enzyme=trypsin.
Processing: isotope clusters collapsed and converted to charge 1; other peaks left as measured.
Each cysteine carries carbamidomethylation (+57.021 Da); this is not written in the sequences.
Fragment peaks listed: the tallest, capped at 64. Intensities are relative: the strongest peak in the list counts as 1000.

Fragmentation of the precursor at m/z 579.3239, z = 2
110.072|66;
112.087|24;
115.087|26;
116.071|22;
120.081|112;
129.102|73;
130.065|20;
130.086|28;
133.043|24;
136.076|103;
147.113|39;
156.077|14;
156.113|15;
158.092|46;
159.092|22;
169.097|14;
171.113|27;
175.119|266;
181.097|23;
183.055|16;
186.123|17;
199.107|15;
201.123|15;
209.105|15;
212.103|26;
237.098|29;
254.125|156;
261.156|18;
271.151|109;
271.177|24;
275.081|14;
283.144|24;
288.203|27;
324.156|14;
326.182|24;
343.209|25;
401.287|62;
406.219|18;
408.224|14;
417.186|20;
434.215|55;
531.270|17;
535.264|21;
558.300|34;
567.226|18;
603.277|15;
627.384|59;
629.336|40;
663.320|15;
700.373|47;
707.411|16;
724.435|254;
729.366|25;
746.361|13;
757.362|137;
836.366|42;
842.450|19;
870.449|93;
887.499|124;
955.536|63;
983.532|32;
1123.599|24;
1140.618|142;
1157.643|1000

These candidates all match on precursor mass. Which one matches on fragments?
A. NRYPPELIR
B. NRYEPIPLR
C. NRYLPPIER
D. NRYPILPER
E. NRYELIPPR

Candidate A, NRYPPELIR.

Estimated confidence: 99%
Annotated peaks: R-NH3 immonium 112.087, Y immonium 136.076, y_1-NH3 158.092, y_1 175.119, b_2-NH3 254.125, b_2 271.151, y_2-NH3 271.177, y_2 288.203, internal PPE 324.156, y_3 401.287, a_3 406.219, b_3-NH3 417.186, b_3 434.215, b_4 531.270, y_5 627.384, y_6-NH3 707.411, y_6 724.435, a_6 729.366, b_6 757.362, a_7 842.450, b_7 870.449, y_7 887.499, a_8 955.536, b_8 983.532, prec 1157.643